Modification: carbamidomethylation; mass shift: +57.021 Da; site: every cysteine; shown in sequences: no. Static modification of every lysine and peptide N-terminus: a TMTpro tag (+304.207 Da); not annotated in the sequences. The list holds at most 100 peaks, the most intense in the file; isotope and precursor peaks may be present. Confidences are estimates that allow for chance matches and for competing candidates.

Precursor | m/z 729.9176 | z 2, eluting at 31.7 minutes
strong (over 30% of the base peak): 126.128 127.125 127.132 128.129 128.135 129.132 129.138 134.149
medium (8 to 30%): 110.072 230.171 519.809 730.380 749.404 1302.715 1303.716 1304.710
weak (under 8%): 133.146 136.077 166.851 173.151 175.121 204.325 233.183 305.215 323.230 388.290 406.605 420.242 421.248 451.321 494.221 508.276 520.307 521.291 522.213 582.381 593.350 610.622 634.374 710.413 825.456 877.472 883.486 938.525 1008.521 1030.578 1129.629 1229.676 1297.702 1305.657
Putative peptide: SELDQMK
ID confidence: 90%
Lower-ranked matches: none in contention
Molecular formula: C50[13C]14H109N11[15N]4O20S
Calculated monoisotopic mass: 1457.8045 Da
Bonds covered: 5 of 6
Protein: Liprin-alpha-2 (Ppfia2, Q8BSS9)
Protein's organism: Mus musculus
Neutral mass: 1457.821 Da
Order not shown by the fragments: S1-E2
What each peak is: 451.321 = y1, 710.413 = y3, 825.456 = y4, 938.525 = y5, 521.291 = b2, 634.374 = b3, 749.404 = b4, 877.472 = b5, 1008.521 = b6, 305.215 = tag ion, 126.128 = reporter, 127.125 = reporter, 127.132 = reporter, 128.129 = reporter, 128.135 = reporter, 129.132 = reporter, 129.138 = reporter, 133.146 = reporter, 134.149 = reporter

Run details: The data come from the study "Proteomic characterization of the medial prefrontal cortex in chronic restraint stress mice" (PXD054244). The sample comes from Mus musculus. Experimental condition: material: medial prefrontal cortex. Proteins were cut into peptides with trypsin. Spectra from Orbitrap Fusion Lumos.